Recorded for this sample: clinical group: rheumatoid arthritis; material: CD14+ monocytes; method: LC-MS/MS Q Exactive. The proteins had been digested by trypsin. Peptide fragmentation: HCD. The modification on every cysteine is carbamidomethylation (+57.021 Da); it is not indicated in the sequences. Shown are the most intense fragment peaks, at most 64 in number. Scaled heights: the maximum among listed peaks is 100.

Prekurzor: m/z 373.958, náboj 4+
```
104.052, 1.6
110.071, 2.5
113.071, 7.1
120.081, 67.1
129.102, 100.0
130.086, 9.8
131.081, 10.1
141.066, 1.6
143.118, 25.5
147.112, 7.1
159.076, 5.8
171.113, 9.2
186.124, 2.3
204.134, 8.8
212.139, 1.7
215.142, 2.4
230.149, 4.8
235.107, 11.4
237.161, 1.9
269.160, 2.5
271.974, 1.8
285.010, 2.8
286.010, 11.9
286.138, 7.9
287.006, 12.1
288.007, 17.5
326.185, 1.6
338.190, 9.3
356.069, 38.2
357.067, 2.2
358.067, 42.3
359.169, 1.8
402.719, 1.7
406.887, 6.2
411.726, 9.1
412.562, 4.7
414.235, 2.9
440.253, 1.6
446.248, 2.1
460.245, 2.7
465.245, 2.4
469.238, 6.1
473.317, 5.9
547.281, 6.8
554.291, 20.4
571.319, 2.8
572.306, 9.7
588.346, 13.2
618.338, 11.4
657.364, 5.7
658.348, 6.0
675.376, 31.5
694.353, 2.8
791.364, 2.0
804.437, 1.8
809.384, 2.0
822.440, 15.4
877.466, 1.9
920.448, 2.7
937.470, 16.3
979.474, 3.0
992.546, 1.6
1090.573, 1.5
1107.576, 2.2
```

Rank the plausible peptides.
VGTKGLDFSDRIGK (99%)

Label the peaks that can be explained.
147.112 y1+ | 204.134 y2+ | 473.317 y4+ | 237.161 y4++ | 588.346 y5+ | 675.376 y6+ | 338.190 y6++ | 822.440 y7+ | 411.726 y7++ | 937.470 y8+ | 469.238 y8++ | 1107.576 y10+ | 554.291 y10++ | 618.338 y11++ | 412.562 y11+++ | 446.248 y12+++ | 465.245 y13+++ | 130.086 y1-NH3+ | 186.124 y2-H2O+ | 571.319 y5-NH3+ | 657.364 y6-H2O+ | 658.348 y6-NH3+ | 804.437 y7-H2O+ | 402.719 y7-H2O++ | 920.448 y8-NH3+ | 129.102 a2+ | 230.149 a3+ | 131.081 int(GT-CO) | 141.066 int(GT-H2O) | 143.118 int(GL-CO) | 159.076 int(GT) | 171.113 int(GL) | 235.107 int(FS) | 286.138 int(GLD) | 414.235 int(KGLD) | 120.081 immonium F

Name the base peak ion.
Identity of m/z 129.102: a2+ - the first 2 residues (VG), charge 1+, minus CO.

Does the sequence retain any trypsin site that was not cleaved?
2, namely after K4 and R11.

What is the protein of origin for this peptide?
Dynactin subunit 2 (DCTN2, Q13561), residues 62 to 75.

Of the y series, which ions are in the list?
y1, y2, y4, y5, y6, y7, y8, y10, y11, y12 and y13.